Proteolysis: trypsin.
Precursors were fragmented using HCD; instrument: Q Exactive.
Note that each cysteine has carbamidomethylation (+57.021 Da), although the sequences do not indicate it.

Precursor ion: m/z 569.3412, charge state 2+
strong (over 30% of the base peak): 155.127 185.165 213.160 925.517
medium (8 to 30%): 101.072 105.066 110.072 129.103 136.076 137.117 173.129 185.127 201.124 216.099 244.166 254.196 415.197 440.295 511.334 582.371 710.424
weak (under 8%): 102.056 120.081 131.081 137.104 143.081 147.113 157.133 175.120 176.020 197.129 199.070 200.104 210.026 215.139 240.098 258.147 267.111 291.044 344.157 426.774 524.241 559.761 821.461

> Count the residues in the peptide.
Peptide length = 11 residues.

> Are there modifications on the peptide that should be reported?
Yes, it bears a heavy SILAC label on K11.

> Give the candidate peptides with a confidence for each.
* VLSQQAASVVK(+8) (confident, 99%)

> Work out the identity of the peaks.
  101.072 imm Q
  137.117 y1-H2O+
  143.081 int(AA)
  155.127 y1+
  173.129 int(LS-CO)
  185.165 a2+
  200.104 int(QA)
  201.124 int(LS)
  213.160 b2+
  216.099 int(SQ)
  254.196 y2+
  258.147 int(ASV)
  344.157 int(SQQ)
  415.197 int(SQQA)
  440.295 y4+
  511.334 y5+
  582.371 y6+
  710.424 y7+
  821.461 y8-NH3+
  925.517 y9+